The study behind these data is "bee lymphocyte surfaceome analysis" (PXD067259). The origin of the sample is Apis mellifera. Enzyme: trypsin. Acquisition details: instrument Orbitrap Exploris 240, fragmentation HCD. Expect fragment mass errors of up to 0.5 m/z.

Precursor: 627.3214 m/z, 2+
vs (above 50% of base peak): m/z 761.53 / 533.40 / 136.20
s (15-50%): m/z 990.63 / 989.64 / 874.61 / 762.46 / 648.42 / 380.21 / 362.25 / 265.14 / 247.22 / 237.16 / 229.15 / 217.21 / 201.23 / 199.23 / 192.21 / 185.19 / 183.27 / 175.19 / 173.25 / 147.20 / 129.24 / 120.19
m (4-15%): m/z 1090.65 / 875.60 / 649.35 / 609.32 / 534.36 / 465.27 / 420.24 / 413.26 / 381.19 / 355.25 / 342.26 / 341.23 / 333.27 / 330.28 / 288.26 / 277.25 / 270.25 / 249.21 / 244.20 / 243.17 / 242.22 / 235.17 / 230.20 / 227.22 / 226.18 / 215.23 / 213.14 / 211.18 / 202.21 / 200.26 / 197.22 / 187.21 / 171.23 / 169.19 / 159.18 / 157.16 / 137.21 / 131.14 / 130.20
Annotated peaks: y1 +R = 175.19, y3 +GT = 333.27, y4 +S = 420.24, y5 +L = 533.40, y6 +D = 648.42, y7 +I = 761.53, y8 +I = 874.61, y9 +D = 989.64, y10 +T = 1090.65, b2 +YT = 265.14, b3 +D = 380.21, y1-H2O = 157.16, b2-H2O = 247.22, b3-H2O = 362.25, a2 = 237.16, a4 = 465.27, b3 isotope = 381.19, y5 isotope = 534.36, y6 isotope = 649.35, y7 isotope = 762.46, y8 isotope = 875.60, y9 isotope = 990.63
Sequence: YTDIIDLSGTR
How sure: almost certain
Mods: none | Theoretical neutral mass: 1252.6299 Da | Matched intensity: 43% | Bond coverage: 9 of 10 | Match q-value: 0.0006 | Protein's organism: Apis mellifera